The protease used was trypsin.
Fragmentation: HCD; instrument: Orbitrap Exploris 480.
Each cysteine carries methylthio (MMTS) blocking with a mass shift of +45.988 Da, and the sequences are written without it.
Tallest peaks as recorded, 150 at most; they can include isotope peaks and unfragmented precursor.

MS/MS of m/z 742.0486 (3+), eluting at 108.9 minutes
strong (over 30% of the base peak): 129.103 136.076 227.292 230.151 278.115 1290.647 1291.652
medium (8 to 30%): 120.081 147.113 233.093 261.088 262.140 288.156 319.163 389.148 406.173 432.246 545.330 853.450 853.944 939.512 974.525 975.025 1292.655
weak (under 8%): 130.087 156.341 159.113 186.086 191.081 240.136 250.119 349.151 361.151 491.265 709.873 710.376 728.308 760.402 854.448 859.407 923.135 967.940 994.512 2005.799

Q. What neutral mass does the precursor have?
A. M = (m/z − 1.00728) × 3 = 2223.124 Da.

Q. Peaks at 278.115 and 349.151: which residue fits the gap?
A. A residue mass of 71.037, that of alanine (A), matches the observed gap of 71.036.

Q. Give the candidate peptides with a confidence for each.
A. YNAGISVTKPDACLSIILGDK (very high, 99%)

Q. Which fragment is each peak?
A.
- y1+, 147.113
- y2+, 262.140
- y3+, 319.163
- y4+, 432.246
- y5+, 545.330
- y12+, 1290.647
- y13++, 709.873
- y14++, 760.402
- y16++, 853.450
- b2+, 278.115
- b3+, 349.151
- b4+, 406.173
- y1-H2O+, 129.103
- y1-NH3+, 130.087
- b2-NH3+, 261.088
- b4-NH3+, 389.148
- a2+, 250.119
- internal NA, 186.086
- internal TK, 230.151
- internal SVT, 288.156
- imm. Y, 136.076
- y13++ iso1, 710.376
- y16++ iso1, 853.944
- y16++ iso2, 854.448
- y12+ iso1, 1291.652
- y12+ iso2, 1292.655

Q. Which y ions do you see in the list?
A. y1, y2, y3, y4, y5, y12, y13, y14 and y16.

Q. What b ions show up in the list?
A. b2, b3 and b4.